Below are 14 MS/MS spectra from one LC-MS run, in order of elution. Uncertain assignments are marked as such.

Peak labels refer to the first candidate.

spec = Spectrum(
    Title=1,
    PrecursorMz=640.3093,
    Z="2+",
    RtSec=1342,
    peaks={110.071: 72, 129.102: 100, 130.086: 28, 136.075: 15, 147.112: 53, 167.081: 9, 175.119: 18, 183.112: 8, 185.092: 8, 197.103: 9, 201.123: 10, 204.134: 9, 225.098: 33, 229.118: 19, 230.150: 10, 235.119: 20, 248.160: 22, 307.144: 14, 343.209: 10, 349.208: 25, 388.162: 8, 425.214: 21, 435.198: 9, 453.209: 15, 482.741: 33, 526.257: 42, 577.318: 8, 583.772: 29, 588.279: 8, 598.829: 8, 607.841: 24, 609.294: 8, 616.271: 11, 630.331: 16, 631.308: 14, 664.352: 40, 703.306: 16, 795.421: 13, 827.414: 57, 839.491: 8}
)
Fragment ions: nothing assigned
Putative IDs: unknown

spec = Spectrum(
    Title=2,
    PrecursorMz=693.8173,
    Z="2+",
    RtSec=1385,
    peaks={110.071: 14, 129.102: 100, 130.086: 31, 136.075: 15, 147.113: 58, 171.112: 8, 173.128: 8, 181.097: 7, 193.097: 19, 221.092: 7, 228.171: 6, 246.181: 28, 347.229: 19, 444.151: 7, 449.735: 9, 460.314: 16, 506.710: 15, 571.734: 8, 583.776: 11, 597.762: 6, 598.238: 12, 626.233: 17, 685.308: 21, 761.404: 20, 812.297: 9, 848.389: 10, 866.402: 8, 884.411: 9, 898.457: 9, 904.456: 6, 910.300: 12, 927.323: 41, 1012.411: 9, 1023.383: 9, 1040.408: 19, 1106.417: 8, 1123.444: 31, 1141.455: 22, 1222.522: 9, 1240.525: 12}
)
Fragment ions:
147.113: y1 +K
246.181: y2 +V
347.229: y3 +T
460.314: y4 +I
761.404: y7 +GED
898.457: y8 +H
449.735: y8++
583.776: y11++ +D(-h2o)GN
221.092: b2 +GY
626.233: b6
812.297: b8 +GE
927.323: b9 +D
1040.408: b10 +I
1141.455: b11 +T
1240.525: b12 +V
129.102: y1-H2O
130.086: y1-NH3
228.171: y2-H2O
910.300: b9-NH3
1023.383: b10-NH3
1123.444: b11-H2O
1222.522: b12-H2O
193.097: a2
598.238: a6
1012.411: a10
685.308: precursor-NH3++
110.071: imm(H)
136.075: imm(Y)
Putative IDs:
#1 GYD(-h2o)GNHGEDITVK [85%]
Precursor error: -0.8 ppm

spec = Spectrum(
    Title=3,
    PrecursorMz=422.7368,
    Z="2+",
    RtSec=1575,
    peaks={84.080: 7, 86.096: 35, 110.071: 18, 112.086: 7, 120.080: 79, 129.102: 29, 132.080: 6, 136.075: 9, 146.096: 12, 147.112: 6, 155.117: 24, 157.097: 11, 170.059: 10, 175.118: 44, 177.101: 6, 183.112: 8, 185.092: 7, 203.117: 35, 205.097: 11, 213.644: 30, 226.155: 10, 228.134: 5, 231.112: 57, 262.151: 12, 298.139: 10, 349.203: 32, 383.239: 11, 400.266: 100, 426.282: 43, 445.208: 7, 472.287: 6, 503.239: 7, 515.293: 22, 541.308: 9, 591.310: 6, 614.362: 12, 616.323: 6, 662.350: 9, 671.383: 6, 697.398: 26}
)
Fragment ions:
175.118: y1 +R
400.266: y3 +PK
515.293: y4 +D
614.362: y5 +V
671.383: y6 +G
231.112: b2 +(+26)-FG
445.208: b4 +VD
383.239: y3-NH3
146.096: a1
203.117: a2
129.102: int. GV-CO
157.097: int. GV
226.155: int. PK
84.080: imm(K-NH3)
112.086: imm(R-NH3)
120.080: imm(F)
Putative IDs:
#1 (+26)-FGVDPKR [25%]

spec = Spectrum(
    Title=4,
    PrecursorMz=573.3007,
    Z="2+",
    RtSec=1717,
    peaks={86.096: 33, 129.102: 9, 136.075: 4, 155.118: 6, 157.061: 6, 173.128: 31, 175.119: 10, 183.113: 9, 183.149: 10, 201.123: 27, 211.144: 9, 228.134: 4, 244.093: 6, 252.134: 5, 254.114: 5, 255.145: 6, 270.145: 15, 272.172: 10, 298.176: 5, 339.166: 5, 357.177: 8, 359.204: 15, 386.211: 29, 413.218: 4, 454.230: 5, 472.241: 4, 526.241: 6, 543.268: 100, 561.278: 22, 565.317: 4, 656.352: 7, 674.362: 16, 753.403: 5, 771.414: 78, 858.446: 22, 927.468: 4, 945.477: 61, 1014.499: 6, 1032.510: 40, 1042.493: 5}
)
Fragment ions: nothing assigned
Putative IDs: none found

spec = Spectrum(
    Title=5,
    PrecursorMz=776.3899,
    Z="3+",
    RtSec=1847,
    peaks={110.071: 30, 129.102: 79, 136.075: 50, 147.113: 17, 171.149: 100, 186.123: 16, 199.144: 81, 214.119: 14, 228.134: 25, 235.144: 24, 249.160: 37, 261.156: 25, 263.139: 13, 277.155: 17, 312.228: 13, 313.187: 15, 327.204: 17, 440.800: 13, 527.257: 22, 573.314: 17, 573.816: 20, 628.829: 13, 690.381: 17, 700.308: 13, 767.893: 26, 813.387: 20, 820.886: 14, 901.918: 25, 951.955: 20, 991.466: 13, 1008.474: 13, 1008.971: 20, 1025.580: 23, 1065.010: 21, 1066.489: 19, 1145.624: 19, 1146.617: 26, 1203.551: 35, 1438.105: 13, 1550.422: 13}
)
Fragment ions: nothing assigned
Putative IDs: no confident match

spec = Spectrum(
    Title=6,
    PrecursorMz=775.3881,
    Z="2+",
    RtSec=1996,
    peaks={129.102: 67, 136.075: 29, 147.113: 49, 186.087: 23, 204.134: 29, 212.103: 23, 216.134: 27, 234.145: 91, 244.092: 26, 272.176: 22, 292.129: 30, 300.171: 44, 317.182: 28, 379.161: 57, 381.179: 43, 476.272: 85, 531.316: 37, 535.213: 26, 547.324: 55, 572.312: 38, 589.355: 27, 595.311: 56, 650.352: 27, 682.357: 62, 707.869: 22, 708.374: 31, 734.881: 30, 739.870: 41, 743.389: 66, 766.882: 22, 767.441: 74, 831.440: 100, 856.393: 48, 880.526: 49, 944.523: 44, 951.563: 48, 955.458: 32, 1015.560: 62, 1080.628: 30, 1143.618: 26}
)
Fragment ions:
147.113: y1 +K
234.145: y2 +S
381.179: y3 +M(ox)
595.311: y5 +TL
831.440: y7 +HV
944.523: y8 +L
1015.560: y9 +A
1143.618: y10 +Q
572.312: y10++
682.357: y12++ +GY
739.870: y13++ +N(deam)
244.092: b3 +AN(deam)G
535.213: b5 +YQ
856.393: b8 +ALH
955.458: b9 +V
129.102: y1-H2O
216.134: y2-H2O
317.182: y3-CH4SO
531.316: y5-CH4SO
767.441: y7-CH4SO
880.526: y8-CH4SO
951.563: y9-CH4SO
650.352: y12-CH4SO++
707.869: y13-CH4SO++
743.389: precursor-CH4SO++
292.129: int. YQ
136.075: imm(Y)
708.374: y13-CH4SO++ 13C
Putative IDs:
#1 AN(deam)GYQALHVTLM(ox)SK [98%]
Precursor error: +0.7 ppm

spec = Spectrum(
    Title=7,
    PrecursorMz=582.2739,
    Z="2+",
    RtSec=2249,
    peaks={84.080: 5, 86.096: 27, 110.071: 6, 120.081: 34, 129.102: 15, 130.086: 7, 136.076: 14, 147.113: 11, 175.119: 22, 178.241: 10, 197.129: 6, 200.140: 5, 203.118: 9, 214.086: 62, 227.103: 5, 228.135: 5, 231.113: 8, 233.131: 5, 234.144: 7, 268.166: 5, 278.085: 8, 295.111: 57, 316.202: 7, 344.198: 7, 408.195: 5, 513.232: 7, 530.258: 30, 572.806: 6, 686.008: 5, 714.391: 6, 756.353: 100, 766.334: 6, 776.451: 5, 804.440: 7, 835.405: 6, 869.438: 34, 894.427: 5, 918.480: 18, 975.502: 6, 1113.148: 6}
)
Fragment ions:
175.119: y1 +R
530.258: y4 +PE(me)D
756.353: y6 +PE
869.438: y7 +L
295.111: b2 +FM(ox)
408.195: b3 +L
513.232: y4-NH3
231.113: b2-CH4SO
344.198: b3-CH4SO
227.103: int. PE
86.096: imm(L/I)
120.081: imm(F)
Putative IDs:
#1 FM(ox)LPEPE(me)DR [70%]
#2 FM(ox)LPEPED(me)R [15%]
The peaks do not settle the modification site.

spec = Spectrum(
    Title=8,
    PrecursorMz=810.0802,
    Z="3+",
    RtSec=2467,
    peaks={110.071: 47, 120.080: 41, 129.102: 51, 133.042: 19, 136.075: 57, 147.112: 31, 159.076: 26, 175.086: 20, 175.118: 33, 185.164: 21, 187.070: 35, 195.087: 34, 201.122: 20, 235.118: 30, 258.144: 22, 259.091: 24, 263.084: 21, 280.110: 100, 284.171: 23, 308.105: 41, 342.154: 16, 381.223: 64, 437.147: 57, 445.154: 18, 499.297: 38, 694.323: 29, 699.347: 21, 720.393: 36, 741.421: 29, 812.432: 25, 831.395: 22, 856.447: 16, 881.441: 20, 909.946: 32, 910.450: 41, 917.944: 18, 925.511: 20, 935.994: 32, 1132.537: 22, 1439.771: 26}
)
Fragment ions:
147.112: y1 +K
1439.771: y12
720.393: y12++
935.994: y17++
187.070: b2 +GE
445.154: b4 +EE
129.102: y1-H2O
159.076: a2
258.144: int. IGS
110.071: imm(H)
120.080: imm(F)
Putative IDs:
#1 GEEEIGSSSLGPFIEEHKELLK [60%]

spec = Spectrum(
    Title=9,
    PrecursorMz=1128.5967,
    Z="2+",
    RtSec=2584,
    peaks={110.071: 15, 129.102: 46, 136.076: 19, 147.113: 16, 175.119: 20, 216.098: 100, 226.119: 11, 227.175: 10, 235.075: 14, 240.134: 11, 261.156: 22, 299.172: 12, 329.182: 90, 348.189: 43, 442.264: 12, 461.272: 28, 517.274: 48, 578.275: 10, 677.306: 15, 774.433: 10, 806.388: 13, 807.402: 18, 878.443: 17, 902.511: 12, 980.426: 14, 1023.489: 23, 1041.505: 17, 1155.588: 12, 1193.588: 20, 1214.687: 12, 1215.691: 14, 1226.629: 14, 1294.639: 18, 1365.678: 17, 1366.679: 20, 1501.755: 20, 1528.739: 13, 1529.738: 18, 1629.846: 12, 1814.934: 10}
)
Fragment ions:
147.113: y1 +K
261.156: y2 +N
348.189: y3 +S
461.272: y4 +L
807.402: y7 +SC(cam)V
878.443: y8 +A
1041.505: y9 +Y
216.098: b2 +SQ
329.182: b3 +L
442.264: b4 +L
902.511: b8
1214.687: b11 +QAL
129.102: y1-H2O
1023.489: y9-H2O
227.175: int. LL
299.172: int. LGQ
136.076: imm(Y)
1215.691: b11 13C
Putative IDs:
#1 SQLLGQKFQALYASC(cam)VLSNK selected as M+1 [70%]
#2 SQLLGQKFQ(deam)ALYASC(cam)VLSNK [30%]
The extra dalton could be deamidation or an isotope peak.

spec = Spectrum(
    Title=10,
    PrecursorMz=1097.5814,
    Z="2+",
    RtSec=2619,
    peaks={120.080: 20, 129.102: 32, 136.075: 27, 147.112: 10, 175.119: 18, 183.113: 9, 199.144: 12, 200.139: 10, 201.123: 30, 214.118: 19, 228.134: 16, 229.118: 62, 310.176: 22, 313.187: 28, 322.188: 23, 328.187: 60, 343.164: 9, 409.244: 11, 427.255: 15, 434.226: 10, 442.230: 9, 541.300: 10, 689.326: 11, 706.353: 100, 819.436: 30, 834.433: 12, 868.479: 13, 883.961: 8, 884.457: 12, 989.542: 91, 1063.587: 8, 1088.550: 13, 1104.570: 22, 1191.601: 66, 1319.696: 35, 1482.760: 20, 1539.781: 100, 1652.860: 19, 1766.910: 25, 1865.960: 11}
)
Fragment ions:
175.119: y1 +R
322.188: y2 +F
706.353: y6
819.436: y7 +I
989.542: y9 +GI
1104.570: y10 +D
1191.601: y11 +S
1319.696: y12 +K
1482.760: y13 +Y
1539.781: y14 +G
1652.860: y15 +I
1766.910: y16 +N
883.961: y16++
229.118: b2 +EV
328.187: b3 +V
427.255: b4 +V
541.300: b5 +N
689.326: y6-NH3
310.176: b3-H2O
409.244: b4-H2O
201.123: a2
199.144: int. VV
200.139: int. NI-CO
214.118: int. VN
228.134: int. NI
313.187: int. VVN
120.080: imm(F)
136.075: imm(Y)
884.457: y16++ 13C
Putative IDs:
#1 EVVVNIGYKSDGIIPASEFR selected as M+1 [99%]

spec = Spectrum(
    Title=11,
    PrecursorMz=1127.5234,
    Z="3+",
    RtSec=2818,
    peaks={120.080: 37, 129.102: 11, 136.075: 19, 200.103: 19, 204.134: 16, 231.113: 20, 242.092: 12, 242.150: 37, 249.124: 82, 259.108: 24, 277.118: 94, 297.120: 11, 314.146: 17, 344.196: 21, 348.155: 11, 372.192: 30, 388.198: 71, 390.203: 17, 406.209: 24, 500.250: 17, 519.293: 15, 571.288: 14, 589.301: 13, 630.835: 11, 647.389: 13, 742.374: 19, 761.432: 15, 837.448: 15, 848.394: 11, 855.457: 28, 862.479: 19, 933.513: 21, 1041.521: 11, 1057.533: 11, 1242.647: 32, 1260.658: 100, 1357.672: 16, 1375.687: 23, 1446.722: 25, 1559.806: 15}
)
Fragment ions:
204.134: y2 +GK
406.209: y3 +W(ox)
519.293: y4 +L
647.389: y5 +K
761.432: y6 +N
862.479: y7 +T
933.513: y8 +A
1260.658: y11 +PTE
630.835: y11++
1375.687: y12 +D
1446.722: y13 +A
1559.806: y14 +L
277.118: b2 +EF
390.203: b3 +I
589.301: b5 +QA
129.102: y1-H2O
388.198: y3-H2O
1242.647: y11-H2O
1357.672: y12-H2O
259.108: b2-H2O
372.192: b3-H2O
500.250: b4-H2O
571.288: b5-H2O
848.394: b7-H2O
249.124: a2
200.103: int. QA
242.150: int. IQ
314.146: int. QAN
344.196: int. TNK
348.155: int. AEF
120.080: imm(F)
136.075: imm(Y)
Putative IDs:
#1 EFIQANYTGYDGDAEFLADPTEATNKLW(ox)GK [40%]

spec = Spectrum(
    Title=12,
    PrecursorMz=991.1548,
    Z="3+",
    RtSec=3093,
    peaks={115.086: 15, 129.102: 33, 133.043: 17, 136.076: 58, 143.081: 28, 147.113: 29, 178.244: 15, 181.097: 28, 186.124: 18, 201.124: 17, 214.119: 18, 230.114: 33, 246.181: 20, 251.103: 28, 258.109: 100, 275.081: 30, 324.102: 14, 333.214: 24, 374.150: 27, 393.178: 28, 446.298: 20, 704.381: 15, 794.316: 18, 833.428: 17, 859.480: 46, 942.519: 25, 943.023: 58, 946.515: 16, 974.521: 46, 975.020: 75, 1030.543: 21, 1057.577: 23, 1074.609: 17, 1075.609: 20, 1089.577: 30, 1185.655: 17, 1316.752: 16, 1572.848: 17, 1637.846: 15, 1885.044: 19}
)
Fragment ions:
147.113: y1 +K
246.181: y2 +V
333.214: y3 +S
446.298: y4 +L
704.381: y6 +EE
833.428: y7 +E
946.515: y8 +L
1074.609: y9 +K
974.521: y17++
143.081: b2 +AA
258.109: b3 +D
794.316: b7
129.102: y1-H2O
1057.577: y9-NH3
1572.848: y14-CH4SO
942.519: y17-CH4SO++
115.086: a2
230.114: a3
186.124: int. NV-CO
201.124: int. VT
214.119: int. NV
275.081: int. C(cam)N
324.102: int. YC(cam)
374.150: int. C(cam)NV
133.043: imm(C(cam))
136.076: imm(Y)
943.023: y17-CH4SO++ 13C
975.020: y17++ 13C
1075.609: y9 13C
Putative IDs:
#1 AADYC(cam)NVTQPTLSSM(ox)IQKLEEELSVK selected as M+1 [80%]
#2 AADYC(cam)NVTQPTLSSM(ox)IQ(deam)KLEEELSVK [5%]
The extra dalton could be deamidation or an isotope peak.

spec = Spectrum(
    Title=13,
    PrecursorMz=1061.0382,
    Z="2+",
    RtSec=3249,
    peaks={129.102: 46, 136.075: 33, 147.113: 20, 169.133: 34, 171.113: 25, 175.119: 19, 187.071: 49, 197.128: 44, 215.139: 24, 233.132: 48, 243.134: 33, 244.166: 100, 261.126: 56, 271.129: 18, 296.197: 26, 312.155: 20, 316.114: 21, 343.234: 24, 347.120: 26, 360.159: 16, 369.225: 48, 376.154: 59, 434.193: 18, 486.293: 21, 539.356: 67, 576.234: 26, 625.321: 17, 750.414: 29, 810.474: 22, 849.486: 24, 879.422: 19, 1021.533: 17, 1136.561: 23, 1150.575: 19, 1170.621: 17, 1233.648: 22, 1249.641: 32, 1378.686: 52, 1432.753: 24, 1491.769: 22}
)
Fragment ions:
147.113: y1 +K
244.166: y2 +P
343.234: y3 +V
539.356: y5 +PV
1170.621: y10
1432.753: y12 +YV
261.126: b2 +M(ox)L
376.154: b3 +D
576.234: b5 +E(me)G
129.102: y1-H2O
197.128: b2-CH4SO
312.155: b3-CH4SO
625.321: b6-CH4SO
233.132: a2
296.197: int. PVV
316.114: int. DE(me)G
136.075: imm(Y)
Putative IDs:
#1 M(ox)LDE(me)GIYVTGFYYPVVPK [85%]
Precursor error: +3.7 ppm

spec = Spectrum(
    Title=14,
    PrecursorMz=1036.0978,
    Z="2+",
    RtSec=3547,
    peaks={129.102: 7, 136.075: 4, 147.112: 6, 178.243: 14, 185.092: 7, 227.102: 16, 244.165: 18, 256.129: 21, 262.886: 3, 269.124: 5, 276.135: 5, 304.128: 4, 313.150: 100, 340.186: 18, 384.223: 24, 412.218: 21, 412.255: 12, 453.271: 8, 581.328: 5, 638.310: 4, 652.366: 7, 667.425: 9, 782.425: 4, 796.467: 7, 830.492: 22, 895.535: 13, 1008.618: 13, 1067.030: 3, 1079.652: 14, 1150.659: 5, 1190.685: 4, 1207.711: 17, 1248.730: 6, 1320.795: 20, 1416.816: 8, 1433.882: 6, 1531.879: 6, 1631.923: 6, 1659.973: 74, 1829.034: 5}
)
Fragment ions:
147.112: y1 +K
244.165: y2 +P
412.255: y4 +PA
667.425: y6 +RV
796.467: y7 +E
895.535: y8 +V
1008.618: y9 +I
1079.652: y10 +A
1207.711: y11 +Q
1320.795: y12 +L
1433.882: y13 +I
185.092: b2 +(+26)-TG
256.129: b3 +A
313.150: b4 +G
412.218: b5 +V
638.310: b7 +PE
129.102: y1-H2O
1190.685: y11-NH3
384.223: a5
227.102: int. PE
340.186: int. PEI
453.271: int. PEIL
581.328: int. PEILQ
652.366: int. PEILQA
Putative IDs:
#1 (+26)-TGAGVPEILQAIVERVPAPK [90%]
Precursor error: -1.3 ppm

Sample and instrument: The biological material was derived from Prevotella intermedia ATCC 25611 = DSM 20706. Conditions of this sample: strain: ATCC 25611; medium: brain-heart infusion and tryptic soy broth with hemin, vitamin K and cysteine; time: 24 h growth. Peptides were produced with trypsin as the protease. Recorded on Orbitrap Fusion Lumos.